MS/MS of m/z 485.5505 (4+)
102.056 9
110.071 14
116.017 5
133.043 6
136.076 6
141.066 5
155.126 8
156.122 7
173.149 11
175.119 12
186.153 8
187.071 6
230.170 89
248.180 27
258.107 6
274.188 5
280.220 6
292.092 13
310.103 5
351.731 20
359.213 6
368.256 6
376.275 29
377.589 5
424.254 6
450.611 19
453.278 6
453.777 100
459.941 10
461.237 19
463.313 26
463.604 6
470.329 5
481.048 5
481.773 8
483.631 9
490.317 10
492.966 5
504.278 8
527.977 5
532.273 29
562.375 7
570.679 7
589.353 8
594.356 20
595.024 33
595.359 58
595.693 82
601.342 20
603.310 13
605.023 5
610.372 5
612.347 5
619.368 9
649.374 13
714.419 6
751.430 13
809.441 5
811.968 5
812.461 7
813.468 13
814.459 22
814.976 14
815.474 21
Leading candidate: [+229.1629]-K[+229.1629]DK[+229.1629]ASC[+57.0215]VSK[+229.1629]
Confidence: 90%
Chemical formula: C73[13C]16H155N17[15N]4O23S
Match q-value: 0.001
Measured neutral mass: 1938.173 Da
Residues whose order the peaks leave open: K1-D2, K3-A4, S5-C6
Peaks accounted for:
230.170  intact tag
376.275  y1
463.313  y2
351.731  b2++
459.941  b6+++
619.368  y7++
562.375  y3
133.043  imm C(cam)
481.048  precursor-H2O++++
809.441  y5
377.589  b4+++
610.372  y7-H2O++
492.966  b7+++

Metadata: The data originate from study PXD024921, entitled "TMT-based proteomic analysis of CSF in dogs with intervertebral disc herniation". Organism(s): Canis lupus familiaris. Recorded for this sample: material: cerebrospinal fluid; multiplexed groups: intervertebral disc herniation and healthy control, with pooled internal standard. Proteins were cut into peptides with trypsin. Analysis was carried out on Q Exactive Plus.